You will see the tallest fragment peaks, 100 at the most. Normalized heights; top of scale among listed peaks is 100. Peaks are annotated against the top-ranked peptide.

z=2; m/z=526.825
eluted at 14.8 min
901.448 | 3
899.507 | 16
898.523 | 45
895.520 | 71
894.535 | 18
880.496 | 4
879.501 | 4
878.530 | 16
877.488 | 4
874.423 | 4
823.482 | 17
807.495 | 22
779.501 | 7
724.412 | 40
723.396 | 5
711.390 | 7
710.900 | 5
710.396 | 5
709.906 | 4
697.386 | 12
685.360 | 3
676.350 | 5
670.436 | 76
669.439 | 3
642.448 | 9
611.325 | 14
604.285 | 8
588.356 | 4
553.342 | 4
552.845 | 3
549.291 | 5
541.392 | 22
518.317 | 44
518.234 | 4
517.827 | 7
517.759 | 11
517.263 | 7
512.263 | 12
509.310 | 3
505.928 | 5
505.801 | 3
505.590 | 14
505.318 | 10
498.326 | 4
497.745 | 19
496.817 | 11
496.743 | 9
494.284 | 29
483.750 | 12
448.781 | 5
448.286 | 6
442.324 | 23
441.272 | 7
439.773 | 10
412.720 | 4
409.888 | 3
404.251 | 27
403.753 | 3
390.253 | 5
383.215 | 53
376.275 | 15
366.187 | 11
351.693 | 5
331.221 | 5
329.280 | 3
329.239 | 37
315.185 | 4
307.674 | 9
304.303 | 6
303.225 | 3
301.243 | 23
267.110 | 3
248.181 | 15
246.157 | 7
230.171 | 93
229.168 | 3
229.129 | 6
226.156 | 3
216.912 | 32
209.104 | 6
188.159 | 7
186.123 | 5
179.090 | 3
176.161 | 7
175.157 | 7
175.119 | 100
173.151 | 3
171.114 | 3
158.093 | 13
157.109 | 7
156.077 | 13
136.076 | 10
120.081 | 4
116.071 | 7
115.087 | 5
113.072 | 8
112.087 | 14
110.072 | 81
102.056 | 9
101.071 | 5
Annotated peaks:
  175.119 y1
  230.171 tag ion
  110.072 immonium H
  670.436 b4
  383.215 y3
  518.317 precursor-NH3²⁺
  724.412 y6
  329.239 b1
  404.251 b5²⁺
  301.243 a1
  442.324 b2
  807.495 b5
  541.392 b3
  878.530 b6
  611.325 y5
  112.087 immonium R-NH3
  158.093 y1-NH3
  512.263 y4
  366.187 y3-NH3
  439.773 b6²⁺
  102.056 immonium E
  779.501 a5
  246.157 y2
  157.109 y1-H2O
  209.104 HA internal
  229.129 y2-NH3
  267.110 EH internal
Best hit: (tmt)-VIVEHAR
Estimated confidence: 99%
Chemical formula: C44[13C]4H82N13[15N]O12 | Calculated monoisotopic mass: 1051.6341 Da | Matched intensity: 55% | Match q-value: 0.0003 | Order not fixed by the main ion series: none

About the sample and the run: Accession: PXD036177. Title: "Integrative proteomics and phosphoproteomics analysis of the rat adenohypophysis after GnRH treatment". Sample organism: Rattus norvegicus. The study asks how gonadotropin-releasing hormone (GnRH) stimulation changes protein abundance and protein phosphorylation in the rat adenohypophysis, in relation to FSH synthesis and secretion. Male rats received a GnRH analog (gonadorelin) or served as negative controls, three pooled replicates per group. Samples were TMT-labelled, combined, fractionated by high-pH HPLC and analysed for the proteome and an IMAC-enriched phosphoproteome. Sample conditions: material: adenohypophysis; multiplexed conditions: negative control and GnRH (gonadorelin) treated. Enzymatic digestion was performed using trypsin. Spectra were recorded on Q Exactive HF using HCD fragmentation.